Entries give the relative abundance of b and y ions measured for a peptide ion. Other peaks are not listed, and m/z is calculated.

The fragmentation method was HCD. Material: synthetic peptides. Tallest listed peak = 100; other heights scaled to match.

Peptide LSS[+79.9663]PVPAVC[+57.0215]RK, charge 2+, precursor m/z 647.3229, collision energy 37
147.113 : 2% [y1]
201.123 : 2% [b2]
365.705 : 24% [y6^2]
368.122 : 3% [b3]
463.245 : 3% [y3]
463.766 : 1% [y8^2]
562.313 : 4% [y4]
633.350 : 6% [y5]
730.403 : 100% [y6]
829.471 : 5% [y7]
926.524 : 15% [y8]

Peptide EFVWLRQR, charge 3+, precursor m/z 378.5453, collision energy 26
175.119 : 2% [y1]
230.143 : 2% [y3^2]
286.685 : 20% [y4^2]
303.178 : 1% [y2]
379.725 : 100% [y5^2]
429.259 : 57% [y6^2]
502.793 : 6% [y7^2]

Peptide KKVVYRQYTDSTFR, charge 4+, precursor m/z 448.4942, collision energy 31
129.102 : 40% [b2^2]
161.597 : 2% [y2^2]
175.119 : 33% [y1]
212.121 : 5% [y3^2]
228.171 : 2% [b4^2]
255.637 : 4% [y4^2]
257.197 : 8% [b2]
301.524 : 1% [b7^3]
313.151 : 1% [y5^2]
322.187 : 100% [y2]
355.878 : 2% [b8^3]
356.266 : 6% [b3]
387.753 : 5% [b6^2]
389.561 : 3% [b9^3]
423.235 : 68% [y3]
427.903 : 4% [b10^3]
451.782 : 21% [b7^2]
455.334 : 2% [b4]
510.267 : 76% [y4]
533.314 : 42% [b8^2]
583.838 : 15% [b9^2]
587.286 : 1% [y9^2]
625.294 : 55% [y5]
641.351 : 28% [b10^2]
668.818 : 4% [y10^2]
684.867 : 6% [b11^2]
726.342 : 4% [y6]

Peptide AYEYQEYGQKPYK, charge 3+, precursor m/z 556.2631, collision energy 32
147.113 : 26% [y1]
235.108 : 77% [b2]
310.176 : 17% [y2]
360.706 : 5% [y6^2]
364.150 : 12% [b3]
407.229 : 100% [y3]
442.237 : 16% [y7^2]
506.759 : 8% [y8^2]
535.324 : 29% [y4]
570.788 : 31% [y9^2]
652.320 : 80% [y10^2]
663.382 : 8% [y5]
716.841 : 89% [y11^2]
720.404 : 84% [y6]
798.372 : 22% [y12^2]
883.467 : 90% [y7]
1012.510 : 83% [y8]
1140.568 : 18% [y9]
1303.632 : 5% [y10]

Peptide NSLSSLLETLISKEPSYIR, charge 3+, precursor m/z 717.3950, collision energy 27
175.119 : 6% [y1]
202.082 : 14% [b2]
315.166 : 17% [b3]
318.179 : 3% [y5^2]
402.198 : 5% [b4]
490.264 : 4% [y8^2]
603.348 : 4% [y10^2]
635.351 : 14% [y5]
653.872 : 5% [y11^2]
718.393 : 12% [y12^2]
764.394 : 8% [y6]
774.935 : 21% [y13^2]
831.477 : 13% [y14^2]
874.993 : 30% [y15^2]
892.489 : 8% [y7]
918.509 : 100% [y16^2]
945.489 : 2% [b9]
975.051 : 38% [y17^2]
979.521 : 17% [y8]
988.533 : 3% [b18^2]
1018.567 : 8% [y18^2]
1092.605 : 11% [y9]
1205.689 : 4% [y10]
1306.737 : 4% [y11]
1435.779 : 3% [y12]

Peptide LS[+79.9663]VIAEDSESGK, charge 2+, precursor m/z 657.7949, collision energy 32
147.113 : 7% [y1]
204.134 : 4% [y2]
281.090 : 6% [b2]
291.166 : 17% [y3]
380.158 : 3% [b3]
420.209 : 6% [y4]
468.219 : 4% [y9^2]
493.242 : 2% [b4]
507.241 : 19% [y5]
622.268 : 23% [y6]
751.310 : 35% [y7]
822.348 : 100% [y8]
935.432 : 56% [y9]
1034.500 : 10% [y10]

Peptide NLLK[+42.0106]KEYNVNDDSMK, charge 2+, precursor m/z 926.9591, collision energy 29
147.113 : 18% [y1]
228.134 : 72% [b2]
341.218 : 49% [b3]
365.185 : 23% [y3]
480.212 : 22% [y4]
511.324 : 15% [b4]
595.239 : 14% [y5]
709.282 : 49% [y6]
756.854 : 55% [y12^2]
768.461 : 24% [b6]
813.396 : 80% [y13^2]
869.938 : 19% [y14^2]
922.393 : 19% [y8]
1085.457 : 76% [y9]
1144.636 : 16% [b9]
1214.499 : 100% [y10]
1342.594 : 95% [y11]
1512.700 : 58% [y12]

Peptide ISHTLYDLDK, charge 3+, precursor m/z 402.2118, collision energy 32
147.113 : 71% [y1]
201.123 : 32% [b2]
262.140 : 100% [y2]
338.182 : 20% [b3]
375.224 : 59% [y3]
439.230 : 41% [b4]
490.251 : 69% [y4]
502.756 : 8% [y8^2]
546.272 : 10% [y9^2]
552.314 : 9% [b5]
653.314 : 50% [y5]
766.398 : 29% [y6]
830.404 : 6% [b7]
867.446 : 62% [y7]

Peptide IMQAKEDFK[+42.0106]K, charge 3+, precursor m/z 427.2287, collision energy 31
147.113 : 43% [y1]
245.132 : 10% [b2]
317.218 : 49% [y2]
418.729 : 22% [y6^2]
454.248 : 22% [y7^2]
464.287 : 52% [y3]
518.277 : 22% [y8^2]
579.314 : 42% [y4]
583.797 : 100% [y9^2]
708.356 : 76% [y5]
836.451 : 49% [y6]
907.488 : 90% [y7]
1035.547 : 7% [y8]